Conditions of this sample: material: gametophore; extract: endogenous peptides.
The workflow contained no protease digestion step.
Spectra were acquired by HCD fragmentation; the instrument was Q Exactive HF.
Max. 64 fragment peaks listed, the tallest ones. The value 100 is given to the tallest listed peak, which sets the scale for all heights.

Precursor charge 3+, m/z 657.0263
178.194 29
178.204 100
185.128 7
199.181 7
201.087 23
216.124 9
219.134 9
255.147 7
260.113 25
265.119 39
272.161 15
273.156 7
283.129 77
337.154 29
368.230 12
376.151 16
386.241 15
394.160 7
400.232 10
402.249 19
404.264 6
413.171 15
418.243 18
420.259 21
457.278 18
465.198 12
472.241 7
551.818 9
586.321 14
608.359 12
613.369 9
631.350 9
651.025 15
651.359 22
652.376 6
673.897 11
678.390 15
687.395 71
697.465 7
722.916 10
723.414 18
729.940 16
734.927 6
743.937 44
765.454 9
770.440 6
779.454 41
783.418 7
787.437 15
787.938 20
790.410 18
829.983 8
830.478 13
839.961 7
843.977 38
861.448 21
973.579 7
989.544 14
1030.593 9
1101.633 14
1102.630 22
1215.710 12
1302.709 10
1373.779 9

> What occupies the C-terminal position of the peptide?
Threonine, written T.

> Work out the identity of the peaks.
283.129	y2
273.156	b3
386.241	b4
457.278	b5
586.321	b6
790.410	b8
861.448	b9
989.544	b10
1102.630	b11
551.818	b11++
1215.710	b12
608.359	b12++
1373.779	b14
687.395	b14++
743.937	b15++
779.454	b16++
843.977	b17++
265.119	y2-H2O
394.160	y3-H2O
465.198	y4-H2O
783.418	y15-H2O++
839.961	y16-H2O++
255.147	b3-H2O
368.230	b4-H2O
678.390	b14-H2O++
734.927	b15-H2O++
651.025	parent-H2O+++
185.128	internal IA
201.087	internal AE
272.161	internal ISA
651.359	parent-H2O+++ iso1

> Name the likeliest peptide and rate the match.
GSKIAEGFAKIISAIAEYT, 99%

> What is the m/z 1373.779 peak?
m/z 1373.779 is assigned as b14, that is, the first 14 residues (GSKIAEGFAKIISA), charge 1+.

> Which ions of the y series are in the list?
y2.